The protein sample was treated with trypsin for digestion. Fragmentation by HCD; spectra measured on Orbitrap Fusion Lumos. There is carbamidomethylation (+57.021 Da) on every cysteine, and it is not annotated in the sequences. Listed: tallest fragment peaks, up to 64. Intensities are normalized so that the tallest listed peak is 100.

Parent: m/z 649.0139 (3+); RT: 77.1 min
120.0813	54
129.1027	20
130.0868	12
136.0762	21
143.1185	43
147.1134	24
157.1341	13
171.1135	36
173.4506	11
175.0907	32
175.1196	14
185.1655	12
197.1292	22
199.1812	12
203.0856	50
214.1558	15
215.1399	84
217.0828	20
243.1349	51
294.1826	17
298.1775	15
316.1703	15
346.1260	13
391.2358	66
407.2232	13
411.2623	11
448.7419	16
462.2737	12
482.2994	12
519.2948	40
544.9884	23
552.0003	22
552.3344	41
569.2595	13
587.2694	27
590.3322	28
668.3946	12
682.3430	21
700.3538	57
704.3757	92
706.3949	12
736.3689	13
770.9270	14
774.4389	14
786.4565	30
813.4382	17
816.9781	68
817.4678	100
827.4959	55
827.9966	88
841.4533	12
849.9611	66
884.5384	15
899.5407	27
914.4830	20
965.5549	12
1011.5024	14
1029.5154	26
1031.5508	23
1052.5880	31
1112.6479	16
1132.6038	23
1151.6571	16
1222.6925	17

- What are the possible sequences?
  QISEEIITDVINAGAPFK (confidence 99%)

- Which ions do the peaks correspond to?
  y1 147.1134 | y2 294.1826 | y3 391.2358 | y4 462.2737 | y5 519.2948 | y6 590.3322 | y7 704.3757 | y8 817.4678 | y10 1031.5508 | y11 1132.6038 | b5 587.2694 | b6 700.3538 | b7 813.4382 | b8 914.4830 | b9 1029.5154 | y1-H2O 129.1027 | y1-NH3 130.0868 | b5-H2O 569.2595 | b6-H2O 682.3430 | b9-H2O 1011.5024 | a2 214.1558 | SEE internal 346.1260 | immonium F 120.0813

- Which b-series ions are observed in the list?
  b5, b6, b7, b8 and b9.

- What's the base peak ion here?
  m/z 817.4678 = y8; the last 8 residues (INAGAPFK), charge 1+.

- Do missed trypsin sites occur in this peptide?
  The peptide contains none.

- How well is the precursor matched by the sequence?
  Calculated m/z 649.0141 implies an error of -0.3 ppm.